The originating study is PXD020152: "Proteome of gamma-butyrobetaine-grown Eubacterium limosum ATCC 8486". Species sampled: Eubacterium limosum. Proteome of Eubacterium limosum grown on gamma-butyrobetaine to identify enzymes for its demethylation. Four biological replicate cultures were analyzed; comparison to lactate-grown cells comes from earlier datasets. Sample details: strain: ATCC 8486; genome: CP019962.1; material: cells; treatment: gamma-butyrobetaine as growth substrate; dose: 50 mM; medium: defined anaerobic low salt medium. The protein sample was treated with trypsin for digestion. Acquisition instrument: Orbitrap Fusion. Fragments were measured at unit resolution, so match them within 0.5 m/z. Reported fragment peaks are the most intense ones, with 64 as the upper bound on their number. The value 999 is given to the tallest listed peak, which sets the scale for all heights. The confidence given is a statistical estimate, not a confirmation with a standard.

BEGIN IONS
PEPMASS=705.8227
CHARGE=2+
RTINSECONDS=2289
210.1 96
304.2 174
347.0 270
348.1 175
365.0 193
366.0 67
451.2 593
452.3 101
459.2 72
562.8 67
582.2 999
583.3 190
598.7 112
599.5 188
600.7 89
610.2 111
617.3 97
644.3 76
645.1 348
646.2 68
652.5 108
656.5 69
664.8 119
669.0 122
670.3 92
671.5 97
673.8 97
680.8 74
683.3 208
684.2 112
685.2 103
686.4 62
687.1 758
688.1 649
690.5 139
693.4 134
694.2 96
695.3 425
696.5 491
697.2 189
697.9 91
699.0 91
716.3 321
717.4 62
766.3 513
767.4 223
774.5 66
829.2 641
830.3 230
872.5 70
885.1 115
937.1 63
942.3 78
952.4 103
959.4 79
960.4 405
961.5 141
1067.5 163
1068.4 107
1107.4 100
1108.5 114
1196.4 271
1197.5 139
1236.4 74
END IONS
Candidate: DVEDWAIMFER
Confidence in the match: confident
Other possibilities: none found
Calculated mass: 1409.6286 Da
Intensity explained: 57%
Bonds covered: 9 of 10
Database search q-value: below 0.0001
Precursor neutral mass: 1409.631 Da
Residues whose order the peaks leave open: D1-V2
Explained peaks: y4 (582.2); b7 (829.2); y3 (451.2); y6 (766.3); precursor-H2O 2+ (696.5); y5 (695.3); b8 (960.4); b5 (645.1); b6 (716.3); y9 (1196.4); b7 isotope (830.3); y6 isotope (767.4); y4 isotope (583.3); y2 (304.2); y8 (1067.5); b8 isotope (961.5); y9 isotope (1197.5); y9 2+ (598.7); y8 isotope (1068.4); y7 (952.4); y3 isotope (452.3); b9 (1107.4); b8-H2O (942.3); b10 (1236.4); b4 (459.2); b5 isotope (646.2); b6 isotope (717.4)